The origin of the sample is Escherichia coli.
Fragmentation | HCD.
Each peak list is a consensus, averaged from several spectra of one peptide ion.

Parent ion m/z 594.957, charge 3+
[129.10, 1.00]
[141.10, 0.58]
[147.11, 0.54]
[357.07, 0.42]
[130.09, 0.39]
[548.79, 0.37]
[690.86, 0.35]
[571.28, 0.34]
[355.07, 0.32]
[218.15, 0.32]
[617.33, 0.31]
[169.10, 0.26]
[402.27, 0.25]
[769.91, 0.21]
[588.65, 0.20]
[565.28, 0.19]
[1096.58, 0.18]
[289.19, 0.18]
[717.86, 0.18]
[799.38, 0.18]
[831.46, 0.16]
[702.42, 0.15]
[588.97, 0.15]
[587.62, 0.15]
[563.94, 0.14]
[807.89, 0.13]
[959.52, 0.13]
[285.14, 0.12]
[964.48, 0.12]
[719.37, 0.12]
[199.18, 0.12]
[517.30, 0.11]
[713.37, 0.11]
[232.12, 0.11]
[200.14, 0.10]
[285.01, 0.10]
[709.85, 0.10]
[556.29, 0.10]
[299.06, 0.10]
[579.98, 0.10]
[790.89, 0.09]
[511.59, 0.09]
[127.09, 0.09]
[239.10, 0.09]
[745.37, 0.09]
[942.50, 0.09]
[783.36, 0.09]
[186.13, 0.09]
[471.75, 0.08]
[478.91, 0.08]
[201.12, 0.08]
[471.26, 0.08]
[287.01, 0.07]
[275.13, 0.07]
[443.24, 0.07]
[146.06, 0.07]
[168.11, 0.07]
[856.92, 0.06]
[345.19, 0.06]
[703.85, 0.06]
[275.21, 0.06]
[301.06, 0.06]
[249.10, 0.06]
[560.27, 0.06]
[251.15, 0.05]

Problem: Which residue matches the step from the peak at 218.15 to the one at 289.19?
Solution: Observed 71.04, residue mass 71.04, matched to alanine (A).

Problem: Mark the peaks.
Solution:
147.11: y1+
218.15: y2+
289.19: y3+
402.27: y4+
517.30: y5+
702.42: y7+
831.46: y8+
959.52: y9+
1096.58: y10+
548.79: y10++
617.33: y11++
690.86: y12++
807.89: y13++
571.28: y14+++
169.10: b2+
783.36: b13++
129.10: y1-H2O+
130.09: y1-NH3+
200.14: y2-H2O+
201.12: y2-NH3+
942.50: y9-NH3+
471.26: y9-H2O++
471.75: y9-NH3++
799.38: y13-NH3++
141.10: a2+
186.13: int(GK)
275.13: int(HH)
285.14: int(FH)

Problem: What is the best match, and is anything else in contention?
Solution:
1) APW[Trioxidation]FHHQEGKDIAAK	almost certain